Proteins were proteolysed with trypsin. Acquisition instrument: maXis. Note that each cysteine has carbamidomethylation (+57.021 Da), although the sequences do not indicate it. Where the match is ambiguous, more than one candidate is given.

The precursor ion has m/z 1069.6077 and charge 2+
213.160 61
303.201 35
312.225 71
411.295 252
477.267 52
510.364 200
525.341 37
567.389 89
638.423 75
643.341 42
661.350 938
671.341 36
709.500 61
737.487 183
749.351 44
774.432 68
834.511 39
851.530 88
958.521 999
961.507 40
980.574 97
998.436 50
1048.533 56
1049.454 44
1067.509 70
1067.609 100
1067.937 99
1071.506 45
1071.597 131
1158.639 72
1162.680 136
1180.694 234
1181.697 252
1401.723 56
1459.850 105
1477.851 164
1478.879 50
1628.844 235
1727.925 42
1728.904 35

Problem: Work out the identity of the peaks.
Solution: y3 303.201, y5 477.267, y7 661.350, y8 774.432, y10 958.521, y11 1071.597, y12 1158.639, y14 1401.723, y17 1628.844, y18 1727.925, b2 213.160, b3 312.225, b4 411.295, b5 510.364, b6 567.389, b8 737.487, b9 851.530, b10 980.574, b11 1067.609, b12 1180.694, b15 1477.851, y7-H2O 643.341, b9-NH3 834.511, b12-H2O 1162.680, b15-H2O 1459.850, a8 709.500, b12 M+1 1181.697

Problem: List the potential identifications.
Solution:
#1 LVVVVGGLNESLPSLPSSSGVK | 99%

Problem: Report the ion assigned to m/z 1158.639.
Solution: You are looking at y12 at m/z 1158.639, which corresponds to the last 12 residues (SLPSLPSSSGVK), charge 1+.